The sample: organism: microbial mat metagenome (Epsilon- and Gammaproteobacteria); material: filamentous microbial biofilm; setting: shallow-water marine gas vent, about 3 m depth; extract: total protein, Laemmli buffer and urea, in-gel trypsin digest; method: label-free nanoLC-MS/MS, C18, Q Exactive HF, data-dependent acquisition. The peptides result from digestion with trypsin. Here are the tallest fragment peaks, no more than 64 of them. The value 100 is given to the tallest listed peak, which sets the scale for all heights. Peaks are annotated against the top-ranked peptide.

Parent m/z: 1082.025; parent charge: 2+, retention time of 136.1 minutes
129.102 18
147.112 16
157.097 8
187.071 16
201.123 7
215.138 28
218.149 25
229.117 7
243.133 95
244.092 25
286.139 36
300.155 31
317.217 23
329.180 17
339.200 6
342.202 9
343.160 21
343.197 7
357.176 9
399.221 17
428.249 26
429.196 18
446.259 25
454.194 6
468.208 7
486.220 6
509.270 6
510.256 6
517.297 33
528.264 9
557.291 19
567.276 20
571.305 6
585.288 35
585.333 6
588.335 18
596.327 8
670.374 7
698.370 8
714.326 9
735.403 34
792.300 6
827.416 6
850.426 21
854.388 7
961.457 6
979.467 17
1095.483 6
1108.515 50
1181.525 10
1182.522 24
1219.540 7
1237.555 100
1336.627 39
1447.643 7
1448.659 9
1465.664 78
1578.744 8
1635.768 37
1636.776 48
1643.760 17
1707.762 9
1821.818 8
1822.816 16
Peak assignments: 147.112 (y1 +K), 218.149 (y2 +A), 317.217 (y3 +V), 446.259 (y4 +E), 517.297 (y5 +A), 588.335 (y6 +A), 735.403 (y7 +F), 850.426 (y8 +D), 979.467 (y9 +E), 1108.515 (y10 +E), 1237.555 (y11 +E), 1336.627 (y12 +V), 1465.664 (y13 +E), 1578.744 (y14 +I), 1635.768 (y15 +G), 1821.818 (y17 +GE), 243.133 (b2 +LE), 342.202 (b3 +V), 399.221 (b4 +G), 528.264 (b5 +E), 585.288 (b6 +G), 698.370 (b7 +I), 827.416 (b8 +E), 129.102 (y1-H2O), 201.123 (y2-NH3), 428.249 (y4-H2O), 571.305 (y6-NH3), 961.457 (y9-H2O), 1219.540 (y11-H2O), 1447.643 (y13-H2O), 1448.659 (y13-NH3), 510.256 (b5-H2O), 567.276 (b6-H2O), 215.138 (a2), 557.291 (a6), 670.374 (a7), 157.097 (VG internal), 187.071 (GE internal), 229.117 (EV internal), 244.092 (GEG internal), 286.139 (EVG internal), 300.155 (EGI internal), 343.160 (VGEG internal), 357.176 (GEGI internal), 429.196 (EGIE internal), 1636.776 (y15 iso1), 1822.816 (y17 iso1)
Top hit: LEVGEGIEVEEEDFAAEVAK, near certain
Bond coverage: 18 of 19
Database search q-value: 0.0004
Measured neutral mass: 2162.035 Da